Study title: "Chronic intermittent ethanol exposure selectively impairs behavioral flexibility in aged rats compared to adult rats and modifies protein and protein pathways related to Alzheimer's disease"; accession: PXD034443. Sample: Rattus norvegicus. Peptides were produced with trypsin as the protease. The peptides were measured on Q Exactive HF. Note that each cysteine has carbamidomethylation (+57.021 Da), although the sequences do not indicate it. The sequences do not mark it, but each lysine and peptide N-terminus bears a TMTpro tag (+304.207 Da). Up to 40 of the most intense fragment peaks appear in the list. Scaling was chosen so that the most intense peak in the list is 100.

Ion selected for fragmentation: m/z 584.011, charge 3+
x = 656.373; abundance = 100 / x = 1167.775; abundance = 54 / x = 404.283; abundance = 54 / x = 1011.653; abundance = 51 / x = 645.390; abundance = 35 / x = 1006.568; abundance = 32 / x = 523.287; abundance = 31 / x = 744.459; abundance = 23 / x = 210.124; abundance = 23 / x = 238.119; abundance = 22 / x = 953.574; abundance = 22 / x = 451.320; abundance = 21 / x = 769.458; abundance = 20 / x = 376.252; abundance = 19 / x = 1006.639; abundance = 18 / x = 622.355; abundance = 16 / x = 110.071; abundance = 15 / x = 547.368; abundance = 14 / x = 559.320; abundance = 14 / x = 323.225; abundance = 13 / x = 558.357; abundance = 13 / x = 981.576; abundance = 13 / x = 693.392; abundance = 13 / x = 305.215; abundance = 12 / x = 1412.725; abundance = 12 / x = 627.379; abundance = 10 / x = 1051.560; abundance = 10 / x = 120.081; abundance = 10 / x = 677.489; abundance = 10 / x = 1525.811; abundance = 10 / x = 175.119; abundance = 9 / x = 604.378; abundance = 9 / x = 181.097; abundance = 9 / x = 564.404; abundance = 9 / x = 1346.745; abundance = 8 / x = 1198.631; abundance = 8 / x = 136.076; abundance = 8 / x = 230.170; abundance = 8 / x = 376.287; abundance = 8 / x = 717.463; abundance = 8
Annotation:
mz,ion
175.119,y1
181.097,internal-T(-h2o)P
238.119,internal-GT(-h2o)P
305.215,cleaved tag
376.287,a1
404.283,b1
558.357,b3
559.320,y5
627.379,b4-H2O
645.390,b4
656.373,y6
744.459,b5
769.458,y7
953.574,a8
981.576,b8
1006.568,y10
1346.745,y14
Hits:
- VPGSVGT(-h2o)PLPGVEVR 85%
- none of these 15%
Modified residues: dehydration on T7
Molecular formula: C73[13C]7H133N19[15N]2O22
Monoisotopic mass: 1749.0110 Da
Source protein: Acyl-CoA synthetase family member 3 (Acsf3, D3ZUX7)
Taxon: Rattus norvegicus
Neutral mass: 1749.011 Da
Residues the ladder does not order: P2-G3, G6-P8, G11-V14